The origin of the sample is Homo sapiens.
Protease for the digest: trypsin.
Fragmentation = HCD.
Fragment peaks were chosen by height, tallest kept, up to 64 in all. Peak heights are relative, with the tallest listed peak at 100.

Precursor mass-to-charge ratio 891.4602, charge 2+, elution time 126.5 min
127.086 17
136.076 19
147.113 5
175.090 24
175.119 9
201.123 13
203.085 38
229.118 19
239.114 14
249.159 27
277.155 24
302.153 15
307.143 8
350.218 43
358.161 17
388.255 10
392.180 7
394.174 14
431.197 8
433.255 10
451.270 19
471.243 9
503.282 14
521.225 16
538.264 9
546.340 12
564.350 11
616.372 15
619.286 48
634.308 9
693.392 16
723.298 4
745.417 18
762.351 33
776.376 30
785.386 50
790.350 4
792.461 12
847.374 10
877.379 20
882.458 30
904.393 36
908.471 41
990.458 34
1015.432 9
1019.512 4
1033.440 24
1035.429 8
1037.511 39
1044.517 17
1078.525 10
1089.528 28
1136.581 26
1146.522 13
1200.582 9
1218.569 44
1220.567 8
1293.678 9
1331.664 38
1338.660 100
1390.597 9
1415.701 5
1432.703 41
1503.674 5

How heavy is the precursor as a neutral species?
A neutral mass of 1780.906 Da follows from (m/z − 1.00728) × 2.

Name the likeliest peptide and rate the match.
VLHTLEVLDSHSFER - 99%

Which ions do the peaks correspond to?
785.386	y13^2
1218.569	y10
350.218	b3
1432.703	y12
1331.664	y11
990.458	y8
762.351	y6
882.458	precursor-H2O^2
776.376	y13-H2O^2
1089.528	y9
877.379	y7
229.118	int EV
451.270	b4
693.392	b6
239.114	int HT
201.123	int EV-CO
792.461	b7
546.340	b5-H2O
564.350	b5
433.255	b4-H2O
175.119	y1
538.264	y4

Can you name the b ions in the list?
b3, b4, b5, b6 and b7.

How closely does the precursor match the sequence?
We calculate m/z 891.4627, so the error is -2.8 ppm.

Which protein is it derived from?
Mediator of RNA polymerase II transcription subunit 12 (MED12, Q93074), residues 456 to 470.